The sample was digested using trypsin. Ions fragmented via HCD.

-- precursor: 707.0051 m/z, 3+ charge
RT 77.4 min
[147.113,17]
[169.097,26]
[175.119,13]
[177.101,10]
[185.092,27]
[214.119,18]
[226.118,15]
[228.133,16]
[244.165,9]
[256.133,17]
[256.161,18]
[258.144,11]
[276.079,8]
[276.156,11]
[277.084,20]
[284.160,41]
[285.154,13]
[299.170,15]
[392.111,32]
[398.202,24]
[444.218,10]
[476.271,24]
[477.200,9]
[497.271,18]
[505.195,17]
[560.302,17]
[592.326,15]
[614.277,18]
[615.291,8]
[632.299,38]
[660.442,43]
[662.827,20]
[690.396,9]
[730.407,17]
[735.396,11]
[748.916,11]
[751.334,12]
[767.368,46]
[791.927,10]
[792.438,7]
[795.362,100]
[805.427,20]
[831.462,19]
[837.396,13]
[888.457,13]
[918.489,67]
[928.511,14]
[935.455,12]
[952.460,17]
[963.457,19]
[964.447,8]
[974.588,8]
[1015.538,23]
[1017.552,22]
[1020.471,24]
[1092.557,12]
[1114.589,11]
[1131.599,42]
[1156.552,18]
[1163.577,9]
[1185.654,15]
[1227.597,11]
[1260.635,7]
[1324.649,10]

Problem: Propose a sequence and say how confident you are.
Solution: ARTDSTYPAGFM[+15.9949]DTISIEK
Estimated probability: 99%
Alternative assignments: nothing close

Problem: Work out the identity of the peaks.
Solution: {"y1": 147.113, "internal PAG": 226.118, "y2-H2O": 258.144, "y2": 276.156, "b4": 444.218, "y4": 476.271, "internal M[+15.9949]DTI": 477.200, "b6": 632.299, "y12++": 662.827, "y6": 690.396, "a7": 767.368, "b7": 795.362, "y7": 805.427, "a9": 935.455, "y8": 952.460, "b9": 963.457, "b10": 1020.471, "y10-CH4SO": 1092.557, "y10": 1156.552, "y11": 1227.597, "y12": 1324.649}